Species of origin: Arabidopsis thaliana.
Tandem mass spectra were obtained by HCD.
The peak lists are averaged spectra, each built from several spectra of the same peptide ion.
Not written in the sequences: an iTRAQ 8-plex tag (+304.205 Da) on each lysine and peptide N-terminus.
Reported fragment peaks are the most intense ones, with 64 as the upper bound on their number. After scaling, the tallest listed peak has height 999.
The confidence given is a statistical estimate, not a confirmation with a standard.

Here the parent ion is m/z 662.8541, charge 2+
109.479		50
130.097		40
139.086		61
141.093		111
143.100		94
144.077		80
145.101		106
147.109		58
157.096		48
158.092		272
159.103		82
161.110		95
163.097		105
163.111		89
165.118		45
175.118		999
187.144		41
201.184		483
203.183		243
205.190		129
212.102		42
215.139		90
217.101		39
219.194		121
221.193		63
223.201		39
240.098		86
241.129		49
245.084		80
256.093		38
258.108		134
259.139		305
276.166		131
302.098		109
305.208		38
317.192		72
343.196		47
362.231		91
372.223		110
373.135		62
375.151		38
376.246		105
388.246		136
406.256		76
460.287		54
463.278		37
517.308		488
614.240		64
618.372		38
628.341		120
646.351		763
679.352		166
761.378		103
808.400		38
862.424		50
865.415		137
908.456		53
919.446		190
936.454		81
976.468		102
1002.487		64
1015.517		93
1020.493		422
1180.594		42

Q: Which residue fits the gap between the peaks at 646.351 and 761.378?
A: With a residue mass of 115.027, aspartate (D) matches the gap of 115.027.

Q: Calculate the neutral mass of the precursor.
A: The expression (m/z − 1.00728) × 2 evaluates to 1323.694 Da.

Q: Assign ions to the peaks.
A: 175.12 (y1+), 276.17 (y2+), 460.29 (y4+), 517.31 (y5+), 646.35 (y6+), 761.38 (y7+), 862.42 (y8+), 919.45 (y9+), 406.26 (b1+), 463.28 (b2+), 679.35 (b4+), 808.40 (b5+), 865.42 (b6+), 936.45 (b7+), 158.09 (y1-NH3+), 259.14 (y2-NH3+), 372.22 (y3-NH3+), 628.34 (y6-H2O+), 908.46 (a7+), 187.14 (int LT-CO), 215.14 (int LT), 240.10 (int EGA-H2O), 258.11 (int EGA), 302.10 (int DEG), 343.20 (int GALT), 373.14 (int DEGA), 305.21 (tag ion)

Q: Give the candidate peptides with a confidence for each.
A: TGTDEGALTR
Conf.: very strong
Not ruled out: n/a

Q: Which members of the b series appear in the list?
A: b1, b2, b4, b5, b6 and b7.

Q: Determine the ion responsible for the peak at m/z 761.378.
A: The peak at m/z 761.378 is the ion y7+, which here means the last 7 residues (DEGALTR), charge 1+.

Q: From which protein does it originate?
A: Annexin D1 (ANN1, Q9SYT0), residues 258 to 267.